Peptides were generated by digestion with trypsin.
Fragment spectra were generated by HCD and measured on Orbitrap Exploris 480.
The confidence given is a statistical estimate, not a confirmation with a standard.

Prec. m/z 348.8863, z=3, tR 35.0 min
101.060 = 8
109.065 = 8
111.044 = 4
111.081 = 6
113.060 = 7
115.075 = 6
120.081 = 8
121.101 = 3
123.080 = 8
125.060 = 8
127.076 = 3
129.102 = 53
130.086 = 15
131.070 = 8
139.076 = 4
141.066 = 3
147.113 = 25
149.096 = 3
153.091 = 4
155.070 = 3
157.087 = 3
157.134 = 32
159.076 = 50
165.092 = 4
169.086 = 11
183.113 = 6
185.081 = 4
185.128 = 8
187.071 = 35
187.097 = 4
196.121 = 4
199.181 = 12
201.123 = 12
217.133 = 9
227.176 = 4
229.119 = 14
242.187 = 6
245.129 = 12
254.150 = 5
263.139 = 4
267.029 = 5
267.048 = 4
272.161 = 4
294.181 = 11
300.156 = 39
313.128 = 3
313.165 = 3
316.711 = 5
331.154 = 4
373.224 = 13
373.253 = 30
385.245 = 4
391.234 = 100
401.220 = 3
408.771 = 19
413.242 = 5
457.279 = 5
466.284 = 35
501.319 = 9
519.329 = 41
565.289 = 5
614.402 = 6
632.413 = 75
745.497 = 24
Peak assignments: Imm-F = 120.081, y1-H2O = 129.102, y1-NH3 = 130.086, y1 = 147.113, int(AI-CO) = 157.134, int(DA-CO) = 159.076, int(AI) = 185.128, int(DA) = 187.071, y3^2+ = 196.121, int(II-CO) = 199.181, a2 = 201.123, int(PF-CO) = 217.133, int(II) = 227.176, b2 = 229.119, int(IK) = 242.187, int(PF) = 245.129, a3 = 272.161, y2 = 294.181, b3 = 300.156, y5^2+ = 316.711, y3-H2O = 373.224, y6^2+ = 373.253, a4 = 385.245, y3 = 391.234, y7^2+ = 408.771, b4 = 413.242, y8-H2O^2+ = 457.279, y8^2+ = 466.284, y4-H2O = 501.319, y4 = 519.329, y5 = 632.413, y6 = 745.497
Potential peptides:
1. IDAIIKPFK (99%)
Mods: none
Monoisotopic mass: 1043.6379 Da
Precursor error: -0.8 ppm
Explained intensity: 82%
Bonds covered: 8 of 8
Stretches of unproven order: none